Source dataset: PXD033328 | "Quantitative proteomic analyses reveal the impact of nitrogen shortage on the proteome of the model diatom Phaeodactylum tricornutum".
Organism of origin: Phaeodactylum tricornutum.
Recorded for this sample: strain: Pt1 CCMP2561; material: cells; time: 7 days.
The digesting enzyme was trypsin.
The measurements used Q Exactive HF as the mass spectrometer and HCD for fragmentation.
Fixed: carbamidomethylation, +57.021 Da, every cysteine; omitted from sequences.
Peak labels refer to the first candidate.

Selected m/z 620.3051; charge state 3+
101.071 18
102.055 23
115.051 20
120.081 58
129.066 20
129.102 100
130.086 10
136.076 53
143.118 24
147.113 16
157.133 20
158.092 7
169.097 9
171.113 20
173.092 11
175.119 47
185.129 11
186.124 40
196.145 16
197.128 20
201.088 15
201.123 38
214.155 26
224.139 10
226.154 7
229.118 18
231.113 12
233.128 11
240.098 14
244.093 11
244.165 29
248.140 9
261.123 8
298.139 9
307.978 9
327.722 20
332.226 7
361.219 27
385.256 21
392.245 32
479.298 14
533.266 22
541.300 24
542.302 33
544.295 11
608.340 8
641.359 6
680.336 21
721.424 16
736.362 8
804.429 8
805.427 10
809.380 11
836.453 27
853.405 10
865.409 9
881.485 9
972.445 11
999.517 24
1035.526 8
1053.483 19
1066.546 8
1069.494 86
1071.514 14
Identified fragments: 175.12 y1; 361.22 y3; 533.27 y5; 680.34 y6; 809.38 y7; 972.45 y8; 1069.49 y9; 229.12 b2; 158.09 y1-NH3; 201.12 a2; 101.07 immonium Q; 102.06 immonium E; 120.08 immonium F; 136.08 immonium Y
Rank 1: VEQFTGKPYEFGDVSR, 99%
Error: +2.0 ppm
Share of listed intensity explained: 34%
Precursor neutral mass: 1857.893 Da